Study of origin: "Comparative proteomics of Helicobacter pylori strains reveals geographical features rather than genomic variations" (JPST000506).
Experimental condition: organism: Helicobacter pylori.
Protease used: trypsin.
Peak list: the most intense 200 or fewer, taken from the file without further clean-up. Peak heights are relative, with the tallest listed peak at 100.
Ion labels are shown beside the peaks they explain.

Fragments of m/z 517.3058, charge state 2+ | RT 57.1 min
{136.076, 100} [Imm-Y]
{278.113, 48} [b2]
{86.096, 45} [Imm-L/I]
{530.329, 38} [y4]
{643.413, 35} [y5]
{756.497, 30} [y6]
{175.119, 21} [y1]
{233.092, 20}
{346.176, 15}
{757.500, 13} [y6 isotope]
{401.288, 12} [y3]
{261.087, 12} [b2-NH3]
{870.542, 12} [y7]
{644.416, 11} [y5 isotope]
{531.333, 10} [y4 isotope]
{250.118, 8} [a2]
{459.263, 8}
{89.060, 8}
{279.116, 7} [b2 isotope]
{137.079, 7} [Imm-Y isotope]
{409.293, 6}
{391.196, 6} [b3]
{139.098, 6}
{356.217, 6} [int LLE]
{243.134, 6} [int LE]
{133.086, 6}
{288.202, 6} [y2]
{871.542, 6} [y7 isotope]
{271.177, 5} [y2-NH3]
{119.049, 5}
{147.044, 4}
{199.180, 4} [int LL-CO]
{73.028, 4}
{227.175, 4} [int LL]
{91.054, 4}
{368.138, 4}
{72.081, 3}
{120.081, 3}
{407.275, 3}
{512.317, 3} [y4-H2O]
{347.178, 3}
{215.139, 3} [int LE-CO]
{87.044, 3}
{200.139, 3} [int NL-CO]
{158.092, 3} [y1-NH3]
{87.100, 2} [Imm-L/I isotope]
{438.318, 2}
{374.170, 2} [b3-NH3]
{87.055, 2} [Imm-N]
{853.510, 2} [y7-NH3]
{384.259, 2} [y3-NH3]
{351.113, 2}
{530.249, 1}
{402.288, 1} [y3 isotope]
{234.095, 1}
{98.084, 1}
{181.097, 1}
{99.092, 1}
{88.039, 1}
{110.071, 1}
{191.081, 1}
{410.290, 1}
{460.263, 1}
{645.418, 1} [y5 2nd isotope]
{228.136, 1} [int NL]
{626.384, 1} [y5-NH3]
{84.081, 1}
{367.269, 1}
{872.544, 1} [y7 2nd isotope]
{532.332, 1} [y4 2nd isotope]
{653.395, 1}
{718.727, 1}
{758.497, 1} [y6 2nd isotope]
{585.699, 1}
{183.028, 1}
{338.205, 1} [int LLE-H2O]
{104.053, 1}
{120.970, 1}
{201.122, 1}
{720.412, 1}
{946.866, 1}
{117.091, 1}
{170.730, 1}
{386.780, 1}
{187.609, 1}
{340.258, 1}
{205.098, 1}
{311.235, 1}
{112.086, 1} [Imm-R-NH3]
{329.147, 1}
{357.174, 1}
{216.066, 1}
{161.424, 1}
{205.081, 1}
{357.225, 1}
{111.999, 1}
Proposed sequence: YNLLEILR
How sure: 99%
Modified residues: none
Share of listed intensity explained: 77%
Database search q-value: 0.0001
Protein's organism: Helicobacter pylori
Observed mass: 1032.597 Da